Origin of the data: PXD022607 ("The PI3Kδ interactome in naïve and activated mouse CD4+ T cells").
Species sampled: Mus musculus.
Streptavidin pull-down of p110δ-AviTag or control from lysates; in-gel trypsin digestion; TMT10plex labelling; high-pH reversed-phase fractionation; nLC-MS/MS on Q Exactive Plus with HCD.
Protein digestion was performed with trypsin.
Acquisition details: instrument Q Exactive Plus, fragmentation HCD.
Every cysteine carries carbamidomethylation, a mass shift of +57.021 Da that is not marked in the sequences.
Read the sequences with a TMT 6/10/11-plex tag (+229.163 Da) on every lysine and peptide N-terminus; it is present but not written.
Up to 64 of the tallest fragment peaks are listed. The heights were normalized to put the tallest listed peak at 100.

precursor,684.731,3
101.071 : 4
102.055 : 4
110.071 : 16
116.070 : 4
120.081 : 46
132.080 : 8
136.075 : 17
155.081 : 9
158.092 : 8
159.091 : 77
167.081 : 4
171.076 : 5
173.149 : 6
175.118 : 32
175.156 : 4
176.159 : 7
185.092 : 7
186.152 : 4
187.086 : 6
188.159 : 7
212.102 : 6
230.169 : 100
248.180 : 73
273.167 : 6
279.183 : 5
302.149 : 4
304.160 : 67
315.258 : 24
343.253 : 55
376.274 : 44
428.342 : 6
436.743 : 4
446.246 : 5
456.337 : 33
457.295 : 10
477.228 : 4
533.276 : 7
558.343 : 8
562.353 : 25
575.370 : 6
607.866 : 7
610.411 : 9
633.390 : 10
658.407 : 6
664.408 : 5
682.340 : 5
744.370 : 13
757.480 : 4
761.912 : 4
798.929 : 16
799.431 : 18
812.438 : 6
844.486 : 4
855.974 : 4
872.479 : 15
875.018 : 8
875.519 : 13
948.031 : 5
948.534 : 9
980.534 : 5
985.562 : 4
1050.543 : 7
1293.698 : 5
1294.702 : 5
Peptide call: LLPGFTTLGFKDER
Conf.: 99%
Alternatives: none found
Modifications: only the fixed ones
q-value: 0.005
Source protein: Bromodomain-containing protein 9 (Brd9, Q3UQU0)
Protein positions: 362-375
Observed mass: 2051.171 Da
Order taken from the database: P3-G4, T6-L8, G9-D12
Labelled peaks:
y1+: 175.118
y2+: 304.160
y6+: 980.534
y12++: 798.929
b1+: 343.253
b2+: 456.337
b4+: 610.411
b5+: 757.480
b12++: 875.018
y1-NH3+: 158.092
a1+: 315.258
a2+: 428.342
int. PGF: 302.149
int. GFK: 562.353
imm E: 102.055
imm F: 120.081
tag ion: 230.169
y12++ M+1: 799.431
b12++ M+1: 875.519